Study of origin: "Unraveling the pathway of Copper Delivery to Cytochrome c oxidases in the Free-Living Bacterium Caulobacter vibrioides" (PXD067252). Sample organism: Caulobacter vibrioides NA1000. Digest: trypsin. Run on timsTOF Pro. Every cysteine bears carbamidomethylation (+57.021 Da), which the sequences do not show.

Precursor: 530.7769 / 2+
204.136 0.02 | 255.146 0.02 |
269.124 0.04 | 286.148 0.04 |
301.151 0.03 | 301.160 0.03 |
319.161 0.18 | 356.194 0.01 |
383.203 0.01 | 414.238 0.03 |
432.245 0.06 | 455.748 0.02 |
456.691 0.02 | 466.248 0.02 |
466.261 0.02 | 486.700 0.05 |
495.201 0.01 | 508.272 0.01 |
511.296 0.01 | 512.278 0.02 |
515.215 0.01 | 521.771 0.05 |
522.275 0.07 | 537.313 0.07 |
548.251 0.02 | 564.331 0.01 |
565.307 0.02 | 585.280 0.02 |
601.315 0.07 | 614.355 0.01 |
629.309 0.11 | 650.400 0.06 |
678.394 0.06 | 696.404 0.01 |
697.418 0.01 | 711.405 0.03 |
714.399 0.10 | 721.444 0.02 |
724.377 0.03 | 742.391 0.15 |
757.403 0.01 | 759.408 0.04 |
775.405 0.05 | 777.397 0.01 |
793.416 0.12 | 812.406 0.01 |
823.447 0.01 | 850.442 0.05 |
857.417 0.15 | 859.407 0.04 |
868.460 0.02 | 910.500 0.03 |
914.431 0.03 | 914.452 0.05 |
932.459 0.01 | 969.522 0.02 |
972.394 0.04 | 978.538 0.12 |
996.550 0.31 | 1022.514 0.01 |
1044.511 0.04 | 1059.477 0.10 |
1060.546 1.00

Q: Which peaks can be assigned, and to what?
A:
m/z 204.136: y2
m/z 319.161: y3
m/z 432.245: y4
m/z 775.405: y7
m/z 466.261: y8^2+
m/z 286.148: b2
m/z 383.203: b3
m/z 629.309: b5
m/z 742.391: b6
m/z 857.417: b7
m/z 914.431: b8
m/z 301.151: y3-18
m/z 414.238: y4-18
m/z 614.355: y6-64
m/z 711.405: y7-64
m/z 269.124: b2-17
m/z 565.307: b5-64
m/z 678.394: b6-64
m/z 724.377: b6-18
m/z 793.416: b7-64
m/z 850.442: b8-64
m/z 601.315: a5
m/z 714.399: a6
m/z 521.771: parent-18^2+
m/z 1060.546: parent
m/z 522.275: parent-18^2+ M+1

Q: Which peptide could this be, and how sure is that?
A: ERPM(ox)VIN(deam)GK, confident, 99%

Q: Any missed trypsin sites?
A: No, none.